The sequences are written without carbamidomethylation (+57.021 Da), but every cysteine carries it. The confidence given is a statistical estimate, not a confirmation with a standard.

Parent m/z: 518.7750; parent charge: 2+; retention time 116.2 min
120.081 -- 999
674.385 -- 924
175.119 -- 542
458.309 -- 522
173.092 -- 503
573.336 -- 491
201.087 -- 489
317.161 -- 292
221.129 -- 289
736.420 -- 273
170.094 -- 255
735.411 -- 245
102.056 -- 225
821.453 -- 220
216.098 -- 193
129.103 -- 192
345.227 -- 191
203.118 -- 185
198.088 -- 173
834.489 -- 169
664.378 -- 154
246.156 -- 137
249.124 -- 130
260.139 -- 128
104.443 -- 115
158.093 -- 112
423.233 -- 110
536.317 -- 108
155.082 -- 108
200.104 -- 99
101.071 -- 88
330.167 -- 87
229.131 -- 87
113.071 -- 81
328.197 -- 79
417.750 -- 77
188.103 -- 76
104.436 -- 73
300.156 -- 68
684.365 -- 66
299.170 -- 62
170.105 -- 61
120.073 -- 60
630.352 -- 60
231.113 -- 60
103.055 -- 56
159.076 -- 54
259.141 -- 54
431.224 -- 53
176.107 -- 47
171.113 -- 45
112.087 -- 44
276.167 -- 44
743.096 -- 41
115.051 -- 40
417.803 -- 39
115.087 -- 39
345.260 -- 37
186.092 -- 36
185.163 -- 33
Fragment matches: imm R-NH3 at 112.087, b2+ at 115.051, imm F at 120.081, y1-NH3+ at 158.093, int GT at 159.076, int VA at 171.113, y1+ at 175.119, a3+ at 188.103, b3-H2O+ at 198.088, b3+ at 216.098, int TF-CO at 221.129, y2-NH3+ at 229.131, int TF-H2O at 231.113, y2+ at 246.156, int TF at 249.124, y3-NH3+ at 328.197, int TDI at 330.167, y3+ at 345.227, y4+ at 458.309, y5+ at 573.336, y6+ at 674.385, y7+ at 821.453
Ranked matches:
1. GGTFTDIVAR (confidence 99%)
Mods: none
Bond coverage: 8 of 9
Residues whose order the peaks leave open: none

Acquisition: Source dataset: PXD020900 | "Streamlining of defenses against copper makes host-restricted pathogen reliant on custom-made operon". The biological source of the sample is Bordetella bronchiseptica. The sample: material: cells; medium: Stainer-Scholte medium. Protease for the digest: trypsin. Instrument of acquisition: Q Exactive.